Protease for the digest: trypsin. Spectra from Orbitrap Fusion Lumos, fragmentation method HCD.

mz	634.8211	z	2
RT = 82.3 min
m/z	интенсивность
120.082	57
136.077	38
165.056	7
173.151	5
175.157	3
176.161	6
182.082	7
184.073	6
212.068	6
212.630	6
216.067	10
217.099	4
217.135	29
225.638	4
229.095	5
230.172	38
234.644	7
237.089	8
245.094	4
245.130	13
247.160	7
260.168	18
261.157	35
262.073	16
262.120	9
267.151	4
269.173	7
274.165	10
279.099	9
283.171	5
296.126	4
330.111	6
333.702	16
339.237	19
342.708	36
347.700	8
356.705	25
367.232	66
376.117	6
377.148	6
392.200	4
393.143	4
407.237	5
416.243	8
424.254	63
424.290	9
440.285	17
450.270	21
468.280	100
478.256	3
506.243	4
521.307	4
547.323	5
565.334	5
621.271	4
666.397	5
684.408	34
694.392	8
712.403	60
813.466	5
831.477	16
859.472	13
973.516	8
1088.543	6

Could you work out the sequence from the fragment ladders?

With m/z 634.8211 and charge 2+, the precursor has a neutral mass of 1267.628 Da.

b fragments, read from the N-terminus, starting with one proton (1.007):
b1 367.232: +366.225 = H with the terminal +229.16
b2 468.280: +101.048 = T
b3 565.334: +97.054 = P
b4 712.403: +147.069 = F
b5 859.472: +147.069 = F
b6 973.516: +114.044 = N
From the end of the b ladder to the whole peptide (MH+, less water): 277.11 = perhaps N + Y (order unknown)

These singly charged ions give only part of the sequence: (tmt)-HTPFFN<277.11>.

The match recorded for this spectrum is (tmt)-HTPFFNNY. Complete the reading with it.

277.11: NY, 277.106 by calculation
The whole peptide comes to 1267.619 Da, against 1267.628 measured.

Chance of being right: 99%
Matched peaks: 182.082 is y1, 296.126 is y2, 367.232 is b1, 468.280 is b2, 565.334 is b3, 712.403 is b4, 356.705 is b4^2, 859.472 is b5, 973.516 is b6, 279.099 is y2-NH3, 393.143 is y3-NH3, 450.270 is b2-H2O, 547.323 is b3-H2O, 694.392 is b4-H2O, 347.700 is b4-H2O^2, 478.256 is b6-H2O^2, 339.237 is a1, 440.285 is a2, 684.408 is a4, 831.477 is a5, 217.135 is internal PF-CO, 229.095 is internal NN, 245.130 is internal PF, 262.120 is internal FN, 392.200 is internal PFF, 506.243 is internal PFFN, 120.082 is F immonium, 136.077 is Y immonium, 230.172 is whole tag